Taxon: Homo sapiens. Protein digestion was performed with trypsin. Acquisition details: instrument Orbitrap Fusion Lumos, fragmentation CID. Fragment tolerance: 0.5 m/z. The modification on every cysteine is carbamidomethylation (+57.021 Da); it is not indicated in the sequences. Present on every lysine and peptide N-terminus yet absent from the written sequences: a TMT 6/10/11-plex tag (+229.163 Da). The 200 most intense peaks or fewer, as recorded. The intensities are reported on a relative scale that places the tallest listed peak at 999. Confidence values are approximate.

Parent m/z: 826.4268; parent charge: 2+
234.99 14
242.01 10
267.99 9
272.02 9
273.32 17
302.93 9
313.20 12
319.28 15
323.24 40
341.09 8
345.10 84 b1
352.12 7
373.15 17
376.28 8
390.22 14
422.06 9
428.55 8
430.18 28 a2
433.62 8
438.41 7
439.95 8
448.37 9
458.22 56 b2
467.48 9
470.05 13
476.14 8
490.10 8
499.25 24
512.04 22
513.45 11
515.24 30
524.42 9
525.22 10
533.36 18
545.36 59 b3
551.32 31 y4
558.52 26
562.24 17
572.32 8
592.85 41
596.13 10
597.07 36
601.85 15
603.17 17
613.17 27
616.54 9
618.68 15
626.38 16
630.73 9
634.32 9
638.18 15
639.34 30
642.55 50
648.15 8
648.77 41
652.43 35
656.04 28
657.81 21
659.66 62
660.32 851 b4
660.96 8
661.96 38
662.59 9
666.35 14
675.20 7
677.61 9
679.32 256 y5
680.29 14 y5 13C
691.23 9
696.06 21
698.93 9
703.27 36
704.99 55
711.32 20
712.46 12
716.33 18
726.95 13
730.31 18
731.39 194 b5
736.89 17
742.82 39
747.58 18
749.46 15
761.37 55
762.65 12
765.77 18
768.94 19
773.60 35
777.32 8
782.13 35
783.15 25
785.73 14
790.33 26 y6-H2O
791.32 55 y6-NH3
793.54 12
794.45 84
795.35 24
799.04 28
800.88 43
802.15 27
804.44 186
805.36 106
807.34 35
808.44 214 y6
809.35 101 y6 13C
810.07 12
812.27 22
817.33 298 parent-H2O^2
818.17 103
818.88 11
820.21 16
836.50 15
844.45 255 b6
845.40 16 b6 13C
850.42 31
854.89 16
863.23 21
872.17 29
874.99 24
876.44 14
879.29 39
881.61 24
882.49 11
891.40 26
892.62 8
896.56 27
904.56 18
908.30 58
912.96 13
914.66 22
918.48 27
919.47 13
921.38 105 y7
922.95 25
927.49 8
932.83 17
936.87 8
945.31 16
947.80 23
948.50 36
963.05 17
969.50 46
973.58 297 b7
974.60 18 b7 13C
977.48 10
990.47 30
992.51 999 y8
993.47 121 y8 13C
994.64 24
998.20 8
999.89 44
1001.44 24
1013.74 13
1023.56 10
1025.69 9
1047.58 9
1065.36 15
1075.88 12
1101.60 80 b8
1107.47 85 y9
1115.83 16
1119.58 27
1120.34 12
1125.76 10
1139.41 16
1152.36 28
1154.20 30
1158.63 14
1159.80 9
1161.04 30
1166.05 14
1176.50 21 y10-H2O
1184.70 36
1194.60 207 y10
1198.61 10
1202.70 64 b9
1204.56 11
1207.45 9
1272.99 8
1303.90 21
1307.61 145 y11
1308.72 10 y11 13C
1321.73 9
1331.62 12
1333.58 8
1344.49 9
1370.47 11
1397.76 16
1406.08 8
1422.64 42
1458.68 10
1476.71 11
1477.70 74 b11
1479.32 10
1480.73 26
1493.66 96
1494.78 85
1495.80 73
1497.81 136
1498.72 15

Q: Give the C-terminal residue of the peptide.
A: Arginine, R.

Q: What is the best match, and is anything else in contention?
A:
- DLSDAIEQTFQR - 99%

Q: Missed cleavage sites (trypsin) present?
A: No.

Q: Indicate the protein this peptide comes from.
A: Cell division cycle-associated protein 2 (CDCA2, Q69YH5), residues 872 to 883.

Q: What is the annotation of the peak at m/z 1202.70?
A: Peak m/z 1202.70 -> b9: the first 9 residues (DLSDAIEQT), charge 1+.

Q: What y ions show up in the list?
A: y4, y5, y6, y7, y8, y9, y10 and y11.